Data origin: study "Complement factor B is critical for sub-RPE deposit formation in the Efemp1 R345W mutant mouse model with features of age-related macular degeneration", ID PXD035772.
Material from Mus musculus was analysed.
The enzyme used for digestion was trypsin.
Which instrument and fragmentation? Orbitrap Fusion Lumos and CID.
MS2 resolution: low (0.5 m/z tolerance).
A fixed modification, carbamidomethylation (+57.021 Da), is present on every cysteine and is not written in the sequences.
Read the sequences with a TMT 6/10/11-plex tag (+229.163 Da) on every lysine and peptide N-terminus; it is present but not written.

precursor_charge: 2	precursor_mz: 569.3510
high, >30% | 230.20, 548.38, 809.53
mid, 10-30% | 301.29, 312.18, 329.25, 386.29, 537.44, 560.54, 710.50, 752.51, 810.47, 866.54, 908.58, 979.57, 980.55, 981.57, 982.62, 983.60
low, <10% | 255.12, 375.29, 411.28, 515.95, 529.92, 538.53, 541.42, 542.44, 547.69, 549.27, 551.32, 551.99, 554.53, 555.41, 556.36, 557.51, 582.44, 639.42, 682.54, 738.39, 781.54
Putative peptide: VGPVGAVGPR
P(correct): 99%
Formula: C48[13C]4H89N14[15N]O13 | Theoretical neutral mass: 1136.6869 Da | Precursor error: +0.5 ppm | Explained intensity: 53% | Cleavages seen: 6 of 9 | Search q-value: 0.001 | Source protein: Collagen alpha-2(I) chain (Col1a2, Q01149)
Fragment matches:
y2-NH3+	255.12
a1+	301.29
y3-NH3+	312.18
y3+ or b1+	329.25
b2+	386.29
y4-NH3+	411.28
a4+	554.53
y6+	556.36
p-H2O++	560.54
b4+	582.44
b5+	639.42
a6+	682.54
b6+	710.50
y8+	752.51
a7+	781.54
y9+	809.53
y9+ isotope	810.47
b8+	866.54